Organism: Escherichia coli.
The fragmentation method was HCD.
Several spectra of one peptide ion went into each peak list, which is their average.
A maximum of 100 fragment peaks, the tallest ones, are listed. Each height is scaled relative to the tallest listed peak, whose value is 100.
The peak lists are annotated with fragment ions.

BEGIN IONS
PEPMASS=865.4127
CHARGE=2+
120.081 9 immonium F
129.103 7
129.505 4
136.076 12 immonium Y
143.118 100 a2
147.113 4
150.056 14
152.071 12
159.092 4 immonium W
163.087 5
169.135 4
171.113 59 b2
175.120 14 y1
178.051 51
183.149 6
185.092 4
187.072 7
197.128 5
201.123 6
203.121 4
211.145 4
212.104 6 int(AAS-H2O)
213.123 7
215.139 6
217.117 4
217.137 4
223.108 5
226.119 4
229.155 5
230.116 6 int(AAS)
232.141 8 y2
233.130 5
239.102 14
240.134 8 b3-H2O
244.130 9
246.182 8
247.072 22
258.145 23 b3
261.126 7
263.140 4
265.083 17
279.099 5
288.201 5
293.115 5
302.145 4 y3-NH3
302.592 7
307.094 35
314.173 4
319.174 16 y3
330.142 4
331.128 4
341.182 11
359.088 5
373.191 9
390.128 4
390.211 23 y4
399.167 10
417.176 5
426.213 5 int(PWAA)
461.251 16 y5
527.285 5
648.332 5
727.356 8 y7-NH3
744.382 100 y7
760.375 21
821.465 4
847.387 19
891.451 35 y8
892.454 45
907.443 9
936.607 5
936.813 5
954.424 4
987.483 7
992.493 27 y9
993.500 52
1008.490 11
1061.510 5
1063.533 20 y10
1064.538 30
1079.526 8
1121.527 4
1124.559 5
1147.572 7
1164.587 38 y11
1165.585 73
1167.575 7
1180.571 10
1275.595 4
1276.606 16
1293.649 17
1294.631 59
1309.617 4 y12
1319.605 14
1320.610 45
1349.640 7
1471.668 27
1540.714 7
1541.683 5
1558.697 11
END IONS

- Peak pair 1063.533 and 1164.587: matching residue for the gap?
  They sit 101.054 apart, and that matches threonine (T) (residue mass 101.048).

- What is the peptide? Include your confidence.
  GISYE[Oxidation]TATFPWAASGR
Est. probability: 99%